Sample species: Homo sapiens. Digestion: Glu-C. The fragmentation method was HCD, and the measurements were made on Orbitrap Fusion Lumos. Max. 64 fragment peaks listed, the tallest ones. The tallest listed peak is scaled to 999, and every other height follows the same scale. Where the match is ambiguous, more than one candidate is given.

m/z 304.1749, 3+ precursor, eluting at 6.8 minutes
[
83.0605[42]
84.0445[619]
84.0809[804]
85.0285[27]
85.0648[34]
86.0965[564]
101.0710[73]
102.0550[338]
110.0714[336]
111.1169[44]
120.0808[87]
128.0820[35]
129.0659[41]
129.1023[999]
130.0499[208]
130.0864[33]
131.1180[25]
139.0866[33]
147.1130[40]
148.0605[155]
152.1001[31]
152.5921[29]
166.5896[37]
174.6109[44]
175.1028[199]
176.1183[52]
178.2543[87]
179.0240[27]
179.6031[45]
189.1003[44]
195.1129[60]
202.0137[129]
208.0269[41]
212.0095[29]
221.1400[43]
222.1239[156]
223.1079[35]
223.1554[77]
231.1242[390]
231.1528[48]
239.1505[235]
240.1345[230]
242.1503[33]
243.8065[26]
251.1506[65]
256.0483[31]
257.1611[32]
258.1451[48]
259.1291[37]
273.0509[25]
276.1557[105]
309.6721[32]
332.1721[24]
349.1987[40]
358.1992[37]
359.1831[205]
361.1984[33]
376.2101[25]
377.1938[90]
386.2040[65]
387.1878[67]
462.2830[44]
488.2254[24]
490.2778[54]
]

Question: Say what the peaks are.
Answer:
84.0809 immonium K-NH3
84.0445 immonium E-H2O
86.0965 immonium L/I
102.0550 immonium E
110.0714 immonium H
239.1505 b2-H2O
240.1345 b2-NH3
130.0499 y1-H2O
148.0605 y1
276.1557 y2
377.1938 b3-NH3
120.0808 b2-H2O 2+
101.0710 a1
387.1878 y3-NH3
386.2040 y3-H2O
490.2778 b4-NH3
258.1451 y2-H2O
189.1003 b3-NH3 2+
259.1291 y2-NH3
257.1611 b2
309.6721 b5-NH3 2+
376.2101 b3-H2O

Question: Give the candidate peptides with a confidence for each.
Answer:
1. QKHIQKE, 95%

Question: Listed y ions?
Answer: y1 and y2.

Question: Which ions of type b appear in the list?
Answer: b2.

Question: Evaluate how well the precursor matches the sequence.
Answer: Calc. m/z 304.1750, error -0.4 ppm.